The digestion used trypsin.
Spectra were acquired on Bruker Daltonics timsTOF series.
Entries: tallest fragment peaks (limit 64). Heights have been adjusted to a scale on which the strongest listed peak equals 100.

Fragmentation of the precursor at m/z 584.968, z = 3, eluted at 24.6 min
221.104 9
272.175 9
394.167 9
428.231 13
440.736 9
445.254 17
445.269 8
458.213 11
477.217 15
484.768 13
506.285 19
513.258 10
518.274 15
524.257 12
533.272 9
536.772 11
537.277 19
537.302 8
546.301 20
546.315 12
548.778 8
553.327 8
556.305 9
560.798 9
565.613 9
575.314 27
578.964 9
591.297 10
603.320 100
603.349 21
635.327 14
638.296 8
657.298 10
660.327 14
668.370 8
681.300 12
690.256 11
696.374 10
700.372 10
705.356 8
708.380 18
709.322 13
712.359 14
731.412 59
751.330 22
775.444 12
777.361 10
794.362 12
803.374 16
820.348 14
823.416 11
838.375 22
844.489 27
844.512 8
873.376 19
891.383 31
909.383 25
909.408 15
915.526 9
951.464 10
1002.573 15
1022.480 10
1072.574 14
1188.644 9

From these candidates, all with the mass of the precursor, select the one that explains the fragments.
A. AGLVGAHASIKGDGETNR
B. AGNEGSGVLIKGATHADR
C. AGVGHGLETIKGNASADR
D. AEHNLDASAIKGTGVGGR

Candidate D: AEHNLDASAIKGTGVGGR.

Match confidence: 0.99
Assignments:
y7	603.320
y8	731.412
b9-H2O	891.383
y9	844.489
b7	751.330
b8	838.375
y6	546.301
y15^2+	708.380
y5	445.254
b9	909.408
y16^3+	518.274
y11	1002.573
b8-H2O	820.348
y5-NH3	428.231
b10	1022.480
prec-H2O^3+	578.964
y10	915.526
y13	1188.644
y12^2+	537.302